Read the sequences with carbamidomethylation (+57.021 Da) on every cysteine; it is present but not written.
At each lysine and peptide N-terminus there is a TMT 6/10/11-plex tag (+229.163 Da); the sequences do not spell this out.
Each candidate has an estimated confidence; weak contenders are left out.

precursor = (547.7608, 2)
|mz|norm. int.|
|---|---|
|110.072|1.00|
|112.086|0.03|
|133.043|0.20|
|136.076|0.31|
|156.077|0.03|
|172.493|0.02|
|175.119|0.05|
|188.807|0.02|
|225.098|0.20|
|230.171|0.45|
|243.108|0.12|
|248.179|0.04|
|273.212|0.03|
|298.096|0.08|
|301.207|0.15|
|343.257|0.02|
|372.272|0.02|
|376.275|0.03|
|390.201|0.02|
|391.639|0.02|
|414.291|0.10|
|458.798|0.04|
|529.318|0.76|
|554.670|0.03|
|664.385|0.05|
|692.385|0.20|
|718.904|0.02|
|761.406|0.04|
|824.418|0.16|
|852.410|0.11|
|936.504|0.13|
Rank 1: ALDYCHS (95%)
Calculated mass: 1093.5065 Da | Mass error: +0.5 ppm | Intensity explained: 87% | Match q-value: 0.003 | Neutral mass: 1093.507 Da | Peptide ends: one end was not made by the enzyme
Marked peaks: 110.07 is imm. H, 529.32 is b(3), 230.17 is intact tag, 136.08 is imm. Y, 225.10 is y(2)-H2O, 692.39 is b(4), 133.04 is imm. C(cam), 824.42 is a(5), 301.21 is b(1), 243.11 is y(2), 852.41 is b(5), 414.29 is b(2), 298.10 is internal CH, 664.39 is a(4), 273.21 is a(1)

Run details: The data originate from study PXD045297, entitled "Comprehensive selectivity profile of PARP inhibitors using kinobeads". The biological source of the sample is Homo sapiens. Conditions of this sample: material: lysate mix of HEK293, K-562, HepG2 cells and placenta; method: kinobeads pull-down, TMT labelled. Enzyme used for proteolysis: trypsin.